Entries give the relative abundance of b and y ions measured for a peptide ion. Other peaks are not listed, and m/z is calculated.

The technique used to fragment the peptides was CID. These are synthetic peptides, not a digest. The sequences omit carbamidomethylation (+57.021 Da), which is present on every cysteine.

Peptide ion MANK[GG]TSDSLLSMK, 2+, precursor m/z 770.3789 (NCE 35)
278.153 70 y2
317.128 40 b3
339.696 30 y6^2
365.185 380 y3
374.176 10 b6^2
431.690 10 b7^2
440.726 20 y8^2
475.206 10 b8^2
478.269 200 y4
531.748 30 b9^2
559.266 290 b4
588.290 20 b10^2
591.353 100 y5
612.319 210 y10^2
631.806 40 b11^2
660.313 410 b5
669.340 889 y11^2
678.385 340 y6
697.326 50 b12^2
704.859 210 y12^2
747.345 90 b6
793.412 160 y7
862.372 160 b7
880.444 639 y8
949.404 50 b8
981.492 999 y9
1062.488 120 b9
1175.573 300 b10
1223.630 130 y10
1262.604 90 b11
1337.673 40 y11
1393.645 70 b12
1408.710 10 y12

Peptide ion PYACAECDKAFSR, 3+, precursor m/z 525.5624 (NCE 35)
175.119 20 y1
261.123 80 b2
262.151 20 y2
304.679 30 y5^2
332.160 40 b3
409.219 40 y3
442.208 70 y7^2
480.257 110 y4
492.191 30 b4
506.729 30 y8^2
542.248 70 y9^2
563.228 10 b5
583.734 30 b10^2
608.352 70 y5
622.263 200 y10^2
657.782 999 y11^2
692.271 30 b6
723.378 20 y6
739.314 450 y12^2
883.409 20 y7
967.328 20 b8

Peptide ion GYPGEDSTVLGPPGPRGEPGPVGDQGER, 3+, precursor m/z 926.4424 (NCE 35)
489.242 77 y4
851.419 845 y17^2
879.930 999 y18^2
883.921 77 b18^2
906.384 77 b9
914.433 231 y9
936.472 307 y19^2
986.006 154 y20^2
1011.485 154 y10
1019.468 154 b10
1076.490 154 b11
1080.046 231 y22^2
1137.559 231 y23^2
1230.591 154 y25^2
1279.118 384 y26^2